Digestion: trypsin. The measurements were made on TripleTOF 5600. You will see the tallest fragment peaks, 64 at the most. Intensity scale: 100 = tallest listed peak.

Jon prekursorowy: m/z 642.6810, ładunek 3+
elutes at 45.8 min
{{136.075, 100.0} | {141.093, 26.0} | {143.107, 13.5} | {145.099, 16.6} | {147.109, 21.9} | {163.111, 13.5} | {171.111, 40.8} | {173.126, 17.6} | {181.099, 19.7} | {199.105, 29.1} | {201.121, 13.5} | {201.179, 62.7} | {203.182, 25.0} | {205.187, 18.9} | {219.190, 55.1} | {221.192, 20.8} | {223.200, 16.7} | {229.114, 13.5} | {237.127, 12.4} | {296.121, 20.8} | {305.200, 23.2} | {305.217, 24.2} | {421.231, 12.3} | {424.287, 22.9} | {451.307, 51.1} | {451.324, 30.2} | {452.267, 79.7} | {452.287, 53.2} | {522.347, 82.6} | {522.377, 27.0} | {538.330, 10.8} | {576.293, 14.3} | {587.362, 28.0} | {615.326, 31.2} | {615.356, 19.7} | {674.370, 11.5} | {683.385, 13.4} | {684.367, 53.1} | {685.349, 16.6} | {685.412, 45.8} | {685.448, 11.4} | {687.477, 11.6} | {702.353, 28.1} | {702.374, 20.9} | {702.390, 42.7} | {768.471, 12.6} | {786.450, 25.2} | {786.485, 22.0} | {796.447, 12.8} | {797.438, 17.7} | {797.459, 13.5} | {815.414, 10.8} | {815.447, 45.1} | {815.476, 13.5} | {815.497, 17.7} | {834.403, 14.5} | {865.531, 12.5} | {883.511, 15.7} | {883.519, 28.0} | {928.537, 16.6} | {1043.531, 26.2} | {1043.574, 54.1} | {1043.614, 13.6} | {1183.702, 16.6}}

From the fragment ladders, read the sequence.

Charge 3+ and m/z 642.6810 put the neutral mass of the precursor at 1925.021 Da.

y ions read from the C-terminal end; the starting point is water plus a proton (19.018):
y1 451.324: +432.306 = K(+304.21)
y2 522.347: +71.023 = A
y3 685.412: +163.065 = Y
y4 786.450: +101.038 = T
y5 883.519: +97.069 = P
MH+ exceeds the last y ion by 1042.51, corresponding to an unassigned stretch

b series | from N-terminus | start H+ (1.007):
b1 452.287: +451.280 = F with the terminal +304.21
b2 615.356: +163.069 = Y
b3 702.374: +87.018 = S
b4 815.447: +113.073 = L/I
b5 928.537: +113.090 = L/I
b6 1043.574: +115.037 = D

Assigned peptide [iTRAQ8plex]-FYSLLDPTYAK[iTRAQ8plex], theoretical mass 1925.076 Da. The ladders do not distinguish L from I.

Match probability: 0.99
What each peak is:
- immonium Y, 136.075
- a1, 424.287
- y1, 451.324
- b1, 452.287
- y2, 522.347
- a2, 587.362
- b2, 615.356
- a3, 674.370
- b3-18, 684.367
- y3, 685.412
- b3, 702.374
- y4-18, 768.471
- y4, 786.450
- b4-18, 797.459
- b4, 815.447
- y5-18, 865.531
- y5, 883.519
- b5, 928.537
- b6, 1043.574